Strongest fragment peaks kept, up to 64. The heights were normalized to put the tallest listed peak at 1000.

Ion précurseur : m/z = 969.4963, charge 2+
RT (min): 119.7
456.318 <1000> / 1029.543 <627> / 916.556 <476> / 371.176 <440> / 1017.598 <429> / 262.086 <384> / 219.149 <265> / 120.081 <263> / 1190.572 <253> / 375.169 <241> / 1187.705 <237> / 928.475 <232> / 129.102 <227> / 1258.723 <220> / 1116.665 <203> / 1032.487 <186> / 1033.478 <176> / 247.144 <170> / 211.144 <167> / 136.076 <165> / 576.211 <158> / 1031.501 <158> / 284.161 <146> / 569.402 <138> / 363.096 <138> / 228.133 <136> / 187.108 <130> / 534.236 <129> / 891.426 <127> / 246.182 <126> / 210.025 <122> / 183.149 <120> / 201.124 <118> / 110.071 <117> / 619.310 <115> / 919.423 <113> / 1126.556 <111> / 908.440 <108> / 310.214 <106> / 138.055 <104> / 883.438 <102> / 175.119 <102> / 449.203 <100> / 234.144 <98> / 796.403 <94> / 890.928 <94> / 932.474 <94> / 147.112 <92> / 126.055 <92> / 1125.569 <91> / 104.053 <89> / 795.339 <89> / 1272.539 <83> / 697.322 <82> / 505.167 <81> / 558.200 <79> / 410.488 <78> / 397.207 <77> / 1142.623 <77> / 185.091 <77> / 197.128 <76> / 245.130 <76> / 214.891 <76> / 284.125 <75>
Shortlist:
  FVSDC(+57.02)AAAVTPSYLPLVK (probable)
Precursor mass error: -9.7 ppm | Cleavages seen: 10 of 17 | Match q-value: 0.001 | Residues whose order the peaks leave open: F1-V2, S3-D4, C5-A7, P11-Y13, P15-L16
Identified fragments: 456.318 -> y4; 916.556 -> y8; 1017.598 -> y9; 219.149 -> a2; 120.081 -> imm(F); 1187.705 -> y11; 129.102 -> y1-H2O; 1116.665 -> y10; 247.144 -> b2; 136.076 -> imm(Y); 569.402 -> y5; 363.096 -> int SDC(+57.02); 246.182 -> y2; 310.214 -> int PLV; 449.203 -> b4; 147.112 -> y1

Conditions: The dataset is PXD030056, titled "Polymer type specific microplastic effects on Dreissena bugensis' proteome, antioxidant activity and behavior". Species: Dreissena rostriformis bugensis. Conditions of this sample: material: digestive gland. Protease for the digest: trypsin. MS used: Q Exactive HF-X.